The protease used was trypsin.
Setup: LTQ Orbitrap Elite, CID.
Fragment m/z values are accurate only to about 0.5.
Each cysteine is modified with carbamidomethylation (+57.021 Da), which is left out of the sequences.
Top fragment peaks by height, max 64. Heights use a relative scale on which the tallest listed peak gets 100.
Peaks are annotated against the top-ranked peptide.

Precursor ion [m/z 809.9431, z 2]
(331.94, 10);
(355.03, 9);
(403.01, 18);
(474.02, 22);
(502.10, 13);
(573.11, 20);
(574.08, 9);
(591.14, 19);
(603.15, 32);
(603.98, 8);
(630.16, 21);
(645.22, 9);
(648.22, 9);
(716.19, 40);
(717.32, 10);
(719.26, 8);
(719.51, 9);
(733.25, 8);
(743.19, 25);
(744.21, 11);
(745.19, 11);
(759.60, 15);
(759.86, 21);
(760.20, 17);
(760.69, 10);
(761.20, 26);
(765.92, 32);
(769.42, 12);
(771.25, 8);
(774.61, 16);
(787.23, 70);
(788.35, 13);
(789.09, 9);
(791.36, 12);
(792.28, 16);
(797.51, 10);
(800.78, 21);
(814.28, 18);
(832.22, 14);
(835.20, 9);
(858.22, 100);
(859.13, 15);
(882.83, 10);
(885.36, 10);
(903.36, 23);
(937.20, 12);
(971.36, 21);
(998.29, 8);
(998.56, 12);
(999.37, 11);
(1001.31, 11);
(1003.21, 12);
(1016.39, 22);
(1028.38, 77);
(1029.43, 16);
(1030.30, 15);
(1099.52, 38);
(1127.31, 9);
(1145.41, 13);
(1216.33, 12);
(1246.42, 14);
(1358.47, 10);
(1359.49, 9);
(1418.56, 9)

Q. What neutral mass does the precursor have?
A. 1617.872 Da, which is the difference m/z − 1.00728 multiplied by 2.

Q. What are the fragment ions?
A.
y4 331.94
y5 403.01
y6 474.02
y7 603.15
y8 716.19
y9 787.23
y10 858.22
y11 971.36
y12 1028.38
y13 1099.52
y14 1246.42
y16 1418.56
b6 591.14
b7 648.22
b8 761.20
b9 832.22
b10 903.36
b11 1016.39
b12 1145.41
b15 1358.47
b4-18 355.03
b5-18 502.10
b6-18 573.11
b7-18 630.16
b8-18 743.19
b9-18 814.28
b10-18 885.36
a8 733.25
precursor-18^2 800.78
b6-18 isotope 574.08
y7 isotope 603.98
y8 isotope 717.32
b8-18 isotope 744.21
y9 isotope 788.35
y10 isotope 859.13
y12 isotope 1029.43
b15 isotope 1359.49

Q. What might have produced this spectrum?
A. SLTAFAGIAAIEAAAGGK
Confidence in the match: 99%

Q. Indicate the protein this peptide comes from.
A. Oxidoreductase (B5P46_26435, A0A4Q1TP89, Rhizobium leguminosarum), residues 133 to 150.